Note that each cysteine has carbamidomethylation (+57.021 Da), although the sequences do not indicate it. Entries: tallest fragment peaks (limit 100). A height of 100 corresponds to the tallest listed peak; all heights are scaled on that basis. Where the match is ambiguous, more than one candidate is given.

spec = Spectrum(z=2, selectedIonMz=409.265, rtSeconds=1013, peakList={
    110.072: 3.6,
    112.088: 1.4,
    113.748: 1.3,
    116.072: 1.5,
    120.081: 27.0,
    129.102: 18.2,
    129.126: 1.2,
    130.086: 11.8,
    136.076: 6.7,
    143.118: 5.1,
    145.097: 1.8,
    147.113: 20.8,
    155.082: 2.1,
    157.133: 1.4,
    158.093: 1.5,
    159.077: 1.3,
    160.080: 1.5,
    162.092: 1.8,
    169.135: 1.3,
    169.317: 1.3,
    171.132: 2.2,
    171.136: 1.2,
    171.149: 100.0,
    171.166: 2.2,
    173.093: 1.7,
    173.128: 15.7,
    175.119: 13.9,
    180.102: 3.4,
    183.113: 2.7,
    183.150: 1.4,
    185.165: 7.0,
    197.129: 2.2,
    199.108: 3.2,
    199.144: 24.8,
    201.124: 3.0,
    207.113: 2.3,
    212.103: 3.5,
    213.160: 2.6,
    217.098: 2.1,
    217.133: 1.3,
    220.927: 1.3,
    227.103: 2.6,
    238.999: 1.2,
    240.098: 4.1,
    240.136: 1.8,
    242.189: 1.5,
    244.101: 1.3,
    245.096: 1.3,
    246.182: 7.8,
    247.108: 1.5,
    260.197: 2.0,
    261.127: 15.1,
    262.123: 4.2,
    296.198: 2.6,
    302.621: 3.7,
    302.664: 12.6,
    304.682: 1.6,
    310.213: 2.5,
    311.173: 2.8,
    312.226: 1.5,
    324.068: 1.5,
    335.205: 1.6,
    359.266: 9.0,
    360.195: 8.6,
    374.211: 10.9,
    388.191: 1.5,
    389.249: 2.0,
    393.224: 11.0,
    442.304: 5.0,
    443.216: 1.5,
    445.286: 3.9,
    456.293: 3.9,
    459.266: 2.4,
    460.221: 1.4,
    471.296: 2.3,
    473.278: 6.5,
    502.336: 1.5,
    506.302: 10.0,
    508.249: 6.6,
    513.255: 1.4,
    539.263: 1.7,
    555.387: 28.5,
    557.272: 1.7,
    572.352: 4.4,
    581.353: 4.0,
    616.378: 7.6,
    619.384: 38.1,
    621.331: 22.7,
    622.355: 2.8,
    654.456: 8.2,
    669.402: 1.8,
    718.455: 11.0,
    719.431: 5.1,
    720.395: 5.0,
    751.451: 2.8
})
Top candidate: VVIM[Oxidation]LVK 99%
Modifications: oxidation on M4; Chemical formula: C38H72N8O9S; Calculated monoisotopic mass: 816.5143 Da; Bonds covered: 6 of 6; Species: Brachypodium distachyon; Residues whose order the peaks leave open: none
Ion assignments: 147.113 is y1, 246.182 is y2, 359.266 is y3, 506.302 is y4, 619.384 is y5, 718.455 is y6, 199.144 is b2, 312.226 is b3, 459.266 is b4, 572.352 is b5, 129.102 is y1-18, 130.086 is y1-17, 442.304 is y4-64, 555.387 is y5-64, 654.456 is y6-64, 171.149 is a2, 360.195 is int VIM[Oxidation], 374.211 is int IM[Oxidation]L, 473.278 is int VIM[Oxidation]L

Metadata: The biological material was derived from Brachypodium distachyon. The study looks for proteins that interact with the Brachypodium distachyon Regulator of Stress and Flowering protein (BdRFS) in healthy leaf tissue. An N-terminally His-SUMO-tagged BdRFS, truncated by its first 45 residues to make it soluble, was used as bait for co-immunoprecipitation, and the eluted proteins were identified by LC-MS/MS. Sample details: material: leaf; health: healthy; extract: co-immunoprecipitation eluate, in-gel trypsin digest. The digesting enzyme was trypsin. For these measurements the instrument was Q Exactive HF and fragmentation was done by HCD.